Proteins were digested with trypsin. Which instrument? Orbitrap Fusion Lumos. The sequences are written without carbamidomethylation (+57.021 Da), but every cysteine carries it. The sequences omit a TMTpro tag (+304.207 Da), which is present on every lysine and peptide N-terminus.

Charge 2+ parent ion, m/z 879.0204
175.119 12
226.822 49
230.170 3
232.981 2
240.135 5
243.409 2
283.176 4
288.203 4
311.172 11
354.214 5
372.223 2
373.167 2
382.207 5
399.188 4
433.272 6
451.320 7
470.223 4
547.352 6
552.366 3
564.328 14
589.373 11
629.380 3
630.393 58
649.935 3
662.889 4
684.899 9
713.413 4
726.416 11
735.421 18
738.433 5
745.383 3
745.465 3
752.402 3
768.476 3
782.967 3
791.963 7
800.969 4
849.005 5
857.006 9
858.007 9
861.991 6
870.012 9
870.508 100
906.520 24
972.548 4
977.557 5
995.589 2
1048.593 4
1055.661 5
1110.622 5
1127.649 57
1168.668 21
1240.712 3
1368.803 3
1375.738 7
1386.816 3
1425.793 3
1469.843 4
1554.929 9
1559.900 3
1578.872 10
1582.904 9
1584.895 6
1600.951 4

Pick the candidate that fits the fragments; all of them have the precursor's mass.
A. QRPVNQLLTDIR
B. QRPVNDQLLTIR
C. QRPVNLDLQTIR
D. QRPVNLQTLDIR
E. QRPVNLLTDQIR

Option C, QRPVNLDLQTIR.

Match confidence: near certain
Ions assigned: y1 175.119 | y2 288.203 | y5 630.393 | y8 972.548 | y10 1168.668 | y11++ 662.889 | b1 433.272 | b2 589.373 | b7 1127.649 | b7++ 564.328 | b9 1368.803 | b9++ 684.899 | b10 1469.843 | b10++ 735.421 | b11++ 791.963 | y3-NH3 372.223 | b4-NH3 768.476 | b6-NH3 995.589 | b7-NH3 1110.622 | b10-H2O++ 726.416 | b11-H2O++ 782.967 | p-H2O++ 870.012 | p-NH3++ 870.508 | PVN internal 311.172